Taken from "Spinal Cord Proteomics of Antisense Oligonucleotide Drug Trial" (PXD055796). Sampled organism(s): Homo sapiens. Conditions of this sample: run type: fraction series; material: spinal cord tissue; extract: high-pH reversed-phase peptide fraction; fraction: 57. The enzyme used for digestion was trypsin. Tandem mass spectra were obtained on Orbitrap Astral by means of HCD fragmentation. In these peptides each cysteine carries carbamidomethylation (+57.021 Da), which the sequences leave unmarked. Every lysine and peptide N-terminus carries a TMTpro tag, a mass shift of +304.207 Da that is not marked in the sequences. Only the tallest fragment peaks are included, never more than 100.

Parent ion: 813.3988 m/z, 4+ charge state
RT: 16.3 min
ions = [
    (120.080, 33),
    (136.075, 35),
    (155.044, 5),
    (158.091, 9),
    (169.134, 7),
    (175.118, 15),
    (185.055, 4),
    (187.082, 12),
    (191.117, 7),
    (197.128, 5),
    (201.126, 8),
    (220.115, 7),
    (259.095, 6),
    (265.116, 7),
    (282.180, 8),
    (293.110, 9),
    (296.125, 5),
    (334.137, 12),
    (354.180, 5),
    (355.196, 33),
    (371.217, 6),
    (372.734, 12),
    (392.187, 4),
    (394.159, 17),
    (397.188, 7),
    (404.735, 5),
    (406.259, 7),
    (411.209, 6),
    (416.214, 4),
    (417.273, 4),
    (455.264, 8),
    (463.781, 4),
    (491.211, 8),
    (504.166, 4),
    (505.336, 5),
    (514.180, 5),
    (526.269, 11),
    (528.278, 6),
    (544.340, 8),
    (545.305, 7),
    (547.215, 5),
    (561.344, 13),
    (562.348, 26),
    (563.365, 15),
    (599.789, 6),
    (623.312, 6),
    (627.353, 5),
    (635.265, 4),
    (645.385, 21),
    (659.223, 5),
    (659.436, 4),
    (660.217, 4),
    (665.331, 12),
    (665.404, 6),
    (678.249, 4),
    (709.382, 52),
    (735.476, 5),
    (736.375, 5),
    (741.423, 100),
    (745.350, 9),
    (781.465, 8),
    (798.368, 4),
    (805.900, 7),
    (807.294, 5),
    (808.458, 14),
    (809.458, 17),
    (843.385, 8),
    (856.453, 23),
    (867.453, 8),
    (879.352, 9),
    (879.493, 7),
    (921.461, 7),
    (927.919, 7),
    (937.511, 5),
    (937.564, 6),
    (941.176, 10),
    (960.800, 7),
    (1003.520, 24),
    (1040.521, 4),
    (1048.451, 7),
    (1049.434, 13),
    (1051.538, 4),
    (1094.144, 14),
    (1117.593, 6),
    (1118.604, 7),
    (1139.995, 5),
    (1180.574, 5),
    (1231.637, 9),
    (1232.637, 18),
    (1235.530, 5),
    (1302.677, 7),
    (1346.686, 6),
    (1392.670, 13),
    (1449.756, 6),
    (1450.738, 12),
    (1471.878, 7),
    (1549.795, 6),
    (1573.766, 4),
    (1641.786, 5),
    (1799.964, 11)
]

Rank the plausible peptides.
TVGM[Oxidation]VAGDEETYEVFADLFDPVIQER
Certainty: 99%

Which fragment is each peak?
imm. F at 120.080, imm. Y at 136.075, y1-NH3 at 158.091, int(PV-CO) at 169.134, y1 at 175.118, int(PV) at 197.128, int(EE) at 259.095, int(FAD) at 334.137, y6^2 at 371.217, int(ETY) at 394.159, b1 at 406.259, int(DLFD) at 491.211, b2 at 505.336, y4-NH3 at 528.278, b3-H2O at 544.340, y4 at 545.305, b3 at 562.348, y5-NH3 at 627.353, b4-CH4SO at 645.385, b4 at 709.382, y6 at 741.423, b5 at 808.458, y7 at 856.453, b6 at 879.493, y8 at 1003.520, b8 at 1051.538, b9 at 1180.574, y10 at 1231.637, y11 at 1302.677, b11-H2O at 1392.670, y12 at 1449.756, b12 at 1573.766

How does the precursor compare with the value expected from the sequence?
Compared with the calculated m/z (813.4001), the error amounts to -1.6 ppm.